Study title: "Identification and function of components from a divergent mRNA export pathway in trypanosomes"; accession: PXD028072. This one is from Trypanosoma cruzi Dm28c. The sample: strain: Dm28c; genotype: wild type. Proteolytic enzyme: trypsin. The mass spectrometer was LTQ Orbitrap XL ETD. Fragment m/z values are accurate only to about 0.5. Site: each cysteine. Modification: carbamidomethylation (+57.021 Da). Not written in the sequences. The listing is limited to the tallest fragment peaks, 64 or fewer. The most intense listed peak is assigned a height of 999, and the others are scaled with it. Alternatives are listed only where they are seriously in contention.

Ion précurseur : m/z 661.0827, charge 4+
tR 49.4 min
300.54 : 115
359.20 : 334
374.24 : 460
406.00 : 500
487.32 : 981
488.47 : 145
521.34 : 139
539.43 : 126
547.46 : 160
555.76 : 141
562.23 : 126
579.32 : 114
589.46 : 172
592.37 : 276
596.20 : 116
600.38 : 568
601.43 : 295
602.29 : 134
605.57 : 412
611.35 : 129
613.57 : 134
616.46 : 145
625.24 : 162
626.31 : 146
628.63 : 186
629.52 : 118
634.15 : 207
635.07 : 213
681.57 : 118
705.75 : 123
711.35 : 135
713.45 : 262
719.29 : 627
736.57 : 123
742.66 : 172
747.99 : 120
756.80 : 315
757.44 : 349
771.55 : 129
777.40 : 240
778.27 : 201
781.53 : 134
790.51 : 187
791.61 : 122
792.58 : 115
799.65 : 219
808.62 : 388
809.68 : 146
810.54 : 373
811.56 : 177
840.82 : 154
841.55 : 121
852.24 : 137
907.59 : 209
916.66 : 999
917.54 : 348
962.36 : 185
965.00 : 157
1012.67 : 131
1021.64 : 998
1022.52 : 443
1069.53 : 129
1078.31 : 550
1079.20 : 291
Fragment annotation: 374.24 is y3 +AQR | 487.32 is y4 +L | 600.38 is y5 +L | 713.45 is y6 +L | 810.54 is y7 +P | 521.34 is b4 | 579.32 is b9 2+ | 808.62 is b13 2+ | 916.66 is b15 2+ +SE | 965.00 is b16 2+ +P | 1021.64 is b17 2+ +L | 1078.31 is b18 2+ +L | 719.29 is b18 3+ | 756.80 is b19 3+ +L | 907.59 is b15-H2O 2+ | 1012.67 is b17-H2O 2+ | 406.00 is y7 2+ or b3 | 488.47 is y4 M+1 | 601.43 is y5 M+1 | 811.56 is y7 M+1
ID: YQNDIHEKEEDTLSEPLLLAQR
ID confidence: 99%
Alternatives: none found
Mods: none; Mass error: -0.5 ppm; Intensity explained: 51%; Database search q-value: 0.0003; Protein: EamA domain-containing protein (TCDM_00776, V5BAL2); Position in protein: 302-323; Species: Trypanosoma cruzi